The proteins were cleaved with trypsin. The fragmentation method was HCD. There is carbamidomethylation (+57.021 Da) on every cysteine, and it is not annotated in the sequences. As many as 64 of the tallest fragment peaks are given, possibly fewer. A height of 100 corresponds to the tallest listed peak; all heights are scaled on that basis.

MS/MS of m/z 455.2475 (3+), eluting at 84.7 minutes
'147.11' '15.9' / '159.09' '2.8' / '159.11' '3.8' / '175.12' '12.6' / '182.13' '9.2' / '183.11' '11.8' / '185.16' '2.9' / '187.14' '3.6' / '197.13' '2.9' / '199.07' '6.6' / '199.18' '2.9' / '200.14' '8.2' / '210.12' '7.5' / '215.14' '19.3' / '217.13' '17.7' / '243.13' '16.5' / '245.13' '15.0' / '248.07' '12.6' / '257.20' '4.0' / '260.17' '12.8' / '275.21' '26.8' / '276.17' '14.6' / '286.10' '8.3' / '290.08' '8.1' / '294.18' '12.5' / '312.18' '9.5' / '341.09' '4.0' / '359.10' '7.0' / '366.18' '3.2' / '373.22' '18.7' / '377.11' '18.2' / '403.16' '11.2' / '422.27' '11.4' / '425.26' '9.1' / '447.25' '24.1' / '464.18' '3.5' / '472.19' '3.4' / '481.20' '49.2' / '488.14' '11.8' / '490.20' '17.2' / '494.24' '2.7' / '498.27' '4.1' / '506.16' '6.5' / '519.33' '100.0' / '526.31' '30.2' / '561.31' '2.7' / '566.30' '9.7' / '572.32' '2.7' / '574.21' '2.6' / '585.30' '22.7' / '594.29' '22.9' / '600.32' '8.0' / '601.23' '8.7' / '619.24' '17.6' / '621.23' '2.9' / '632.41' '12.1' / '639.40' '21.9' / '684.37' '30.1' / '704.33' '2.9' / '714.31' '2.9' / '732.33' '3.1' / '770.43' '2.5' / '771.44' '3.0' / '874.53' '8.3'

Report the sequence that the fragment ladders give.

The 3+ precursor ion, m/z 455.2475, has neutral mass 1362.721 Da.

The y series is read from the C-terminus and starts from water plus a proton (19.018):
y1 147.11: +128.09 = K
y2 275.21: +128.10 = K
y3 422.27: +147.06 = F
y4 519.33: +97.06 = P
y5 632.41: +113.08 = L/I
y7 874.53: +242.12 = a mass that would fit E + L/I, or K + N, or N + Q
Subtract the last y ion from the whole peptide (MH+): 489.20 = a stretch that the mass alone does not identify

Starting from a proton (1.007), the b series reads from the N-terminus:
b2 243.13: +242.12 = a mass that would fit E + L/I, or K + N
b4 490.20: +247.07 = a mass that would fit C(+57.02) + S
b5 619.24: +129.04 = E
b6 732.33: +113.09 = L/I

Partial sequence: [gap 242.12][gap 247.07]ELLPFKK. Mass does not tell L from I, so L stands for either.

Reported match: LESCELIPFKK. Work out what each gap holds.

242.12 Da is LE, whose residues add up to 242.127.
247.07 Da is SC[+57.0215], whose residues add up to 247.063.
The whole peptide comes to 1362.722 Da, against 1362.721 measured.

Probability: 98%
Peak identities:
147.11 y1 +K
275.21 y2 +K
422.27 y3 +F
519.33 y4 +P
260.17 y4++
632.41 y5 +I
874.53 y7 +EL
561.31 y9++ +SC
243.13 b2 +LE
490.20 b4 +SC
619.24 b5 +E
732.33 b6 +L
257.20 y2-H2O
472.19 b4-H2O
601.23 b5-H2O
714.31 b6-H2O
600.32 b10-H2O++
215.14 a2
704.33 a6
359.10 internal-ESC-H2O
373.22 internal-PFK
377.11 internal-ESC
403.16 internal-CEL
506.16 internal-ESCE